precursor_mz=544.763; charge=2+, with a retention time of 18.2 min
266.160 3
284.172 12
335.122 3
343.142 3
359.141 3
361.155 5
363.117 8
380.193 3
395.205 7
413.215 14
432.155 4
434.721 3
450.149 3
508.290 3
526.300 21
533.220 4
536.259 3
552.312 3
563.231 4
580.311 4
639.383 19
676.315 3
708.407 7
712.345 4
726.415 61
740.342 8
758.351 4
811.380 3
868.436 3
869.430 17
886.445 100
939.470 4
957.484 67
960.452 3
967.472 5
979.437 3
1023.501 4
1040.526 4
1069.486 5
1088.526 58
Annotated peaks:
ion	m/z
y_2 +HK	284.172
y_3 +E	413.215
y_4 +I	526.300
y_5 +L	639.383
y_6 +S	726.415
y_7 +C[Carbamidomethyl]	886.445
y_8 +A	957.484
b_3 +MAC[Carbamidomethyl]	363.117
b_4 +S	450.149
b_5 +L	563.231
b_6 +I	676.315
y_2-H2O	266.160
y_3-H2O	395.205
y_4-H2O	508.290
y_6-H2O	708.407
y_7-H2O	868.436
y_7-H2O++	434.721
y_8-H2O	939.470
a_3	335.122
p	1088.526
int. C[Carbamidomethyl]SL-H2O	343.142
int. C[Carbamidomethyl]SL	361.155
int. IEH	380.193
Best candidate: MAC[Carbamidomethyl]SLIEHK (confidence 99%)
Theoretical neutral mass: 1087.5154 Da
Explained intensity: 84%
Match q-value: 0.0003
Source protein: Large ribosomal subunit protein bL17 (rplQ, A5FN14)
Taxon: Flavobacterium johnsoniae
Neutral mass: 1087.511 Da
Specificity: one end was not made by the enzyme
Residues whose order the peaks leave open: H8-K9

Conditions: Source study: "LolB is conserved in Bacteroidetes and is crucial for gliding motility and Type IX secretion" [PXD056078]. The sample analysed here came from Flavobacterium johnsoniae. The sample was digested using trypsin. Instrument for these spectra: timsTOF Pro.